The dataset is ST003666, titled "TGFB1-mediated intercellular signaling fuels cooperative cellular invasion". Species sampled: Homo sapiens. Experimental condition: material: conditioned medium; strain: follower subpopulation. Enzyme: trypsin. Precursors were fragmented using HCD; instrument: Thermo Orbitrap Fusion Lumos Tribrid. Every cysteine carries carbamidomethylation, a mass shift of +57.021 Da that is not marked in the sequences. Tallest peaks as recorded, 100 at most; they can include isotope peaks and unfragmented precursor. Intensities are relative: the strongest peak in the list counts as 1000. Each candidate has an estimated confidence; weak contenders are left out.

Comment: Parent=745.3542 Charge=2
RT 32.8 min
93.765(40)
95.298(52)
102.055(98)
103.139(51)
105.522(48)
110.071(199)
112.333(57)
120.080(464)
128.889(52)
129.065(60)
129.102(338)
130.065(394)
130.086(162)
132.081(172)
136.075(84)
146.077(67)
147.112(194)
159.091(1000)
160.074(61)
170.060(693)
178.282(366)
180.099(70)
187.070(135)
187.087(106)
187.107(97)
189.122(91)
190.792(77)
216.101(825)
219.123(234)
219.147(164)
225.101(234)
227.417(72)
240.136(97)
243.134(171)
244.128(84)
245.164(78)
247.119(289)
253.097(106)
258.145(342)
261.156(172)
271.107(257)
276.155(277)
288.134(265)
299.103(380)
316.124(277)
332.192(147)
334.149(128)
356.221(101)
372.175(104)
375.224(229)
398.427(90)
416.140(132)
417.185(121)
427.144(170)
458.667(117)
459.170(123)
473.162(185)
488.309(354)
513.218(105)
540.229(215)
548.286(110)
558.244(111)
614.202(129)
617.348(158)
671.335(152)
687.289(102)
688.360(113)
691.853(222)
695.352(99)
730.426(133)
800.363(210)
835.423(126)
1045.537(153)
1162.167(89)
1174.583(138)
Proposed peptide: WEEGEELELVEK
Reliability: almost certain, 99%
Runners-up: none
PTMs: none
Monoisotopic mass: 1488.6984 Da
Bond coverage: 8 of 11
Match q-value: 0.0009
Protein's organism: Homo sapiens
Precursor neutral mass: 1488.694 Da
Fragment annotation: 102.055 = Imm-E, 129.102 = y1-H2O, 130.086 = y1-NH3, 147.112 = y1, 159.091 = Imm-W, 258.145 = y2-H2O, 276.155 = y2, 288.134 = a2, 316.124 = b2, 372.175 = int. EEL, 375.224 = y3, 488.309 = y4, 617.348 = y5, 730.426 = y6, 1045.537 = y9, 1174.583 = y10